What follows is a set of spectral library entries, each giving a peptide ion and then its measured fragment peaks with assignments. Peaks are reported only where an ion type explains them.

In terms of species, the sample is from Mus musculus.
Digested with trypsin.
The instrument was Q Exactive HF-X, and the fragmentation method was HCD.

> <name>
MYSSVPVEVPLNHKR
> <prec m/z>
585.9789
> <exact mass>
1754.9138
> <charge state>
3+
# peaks
136.0757/537 <imm Y>
175.1191/713 <y1>
267.1160/1000 <a2>
295.1105/178 <b2>
326.1711/485 <internal PVE>
382.7288/170 <y6^2>
425.2395/197 <internal VPVE>
594.8459/630 <y10^2>
764.4545/949 <y6>
863.5256/179 <y7>
992.5631/271 <y8>
1091.6256/62 <y9>
1188.6862/318 <y10>
Posterior probability: 0.99

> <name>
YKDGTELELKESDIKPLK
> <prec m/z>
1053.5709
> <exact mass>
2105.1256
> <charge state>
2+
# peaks
147.1125/120 <y1>
183.1491/61 <internal PL-CO>
211.1440/75 <internal PL>
242.1853/22 <y2-H2O>
260.1964/50 <y2>
292.1649/74 <b2>
339.2389/63 <y3-H2O>
357.2490/1000 <y3>
402.1950/14 <internal KDGT>
403.1452/23 <internal DGTE>
407.1920/65 <b3>
485.3438/155 <y4>
547.2496/16 <b5-H2O>
565.2612/22 <b5>
598.4274/223 <y5>
676.2955/25 <b6-H2O>
694.3015/70 <b6>
713.4600/23 <y6>
754.8611/20 <b13^2>
779.3888/19 <a7>
800.4846/66 <y7>
807.3878/84 <b7>
850.4778/117 <y15^2>
875.4510/78 <b15^2>
907.9894/133 <y16^2>
929.5292/119 <y8>
936.4283/115 <b8>
980.5145/118 <b17^2>
1044.5579/175 <precursor-H2O^2>
1170.7097/120 <y10>
1177.6017/89 <b10>
1282.7249/11 <y11-NH3>
1299.7506/87 <y11>
1306.6465/55 <b11>
1393.6906/15 <b12>
1394.7020/20 <b12 iso1>
1412.8463/83 <y12>
1491.6951/18 <b13-NH3>
1508.7100/195 <b13>
1541.8749/51 <y13>
1603.7883/13 <b14-H2O>
1621.7958/142 <b14>
1731.8778/27 <b15-H2O>
1749.8907/321 <b15>
1814.9778/52 <y16>
Posterior probability: 0.99

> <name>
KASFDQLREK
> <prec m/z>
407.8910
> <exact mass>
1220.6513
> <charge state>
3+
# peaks
86.0970/1000 <imm L/I>
120.0810/486 <imm F>
129.1024/777 <y1-H2O>
147.1128/281 <y1>
328.6905/146 <y5-NH3^2>
511.7658/186 <y8^2>
547.2841/238 <y9^2>
673.4009/110 <y5>
788.4204/153 <y6>
935.4922/57 <y7>
Posterior probability: 0.99

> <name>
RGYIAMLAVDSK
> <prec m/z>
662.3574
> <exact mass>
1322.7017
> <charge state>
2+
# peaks
129.1024/1000 <y1-H2O>
147.1128/565 <y1>
216.1341/159 <y2-H2O>
234.1450/880 <y2>
349.1710/269 <y3>
403.2258/112 <b7^2>
438.7412/64 <b8^2>
448.2385/98 <y4>
519.2799/87 <y5>
547.2877/65 <y10-NH3^2>
561.3182/59 <b5>
692.3547/181 <b6>
805.4428/141 <b7>
876.4764/235 <b8>
975.5449/119 <b9>
1090.5714/404 <b10>
1177.6075/63 <b11>
Posterior probability: 0.99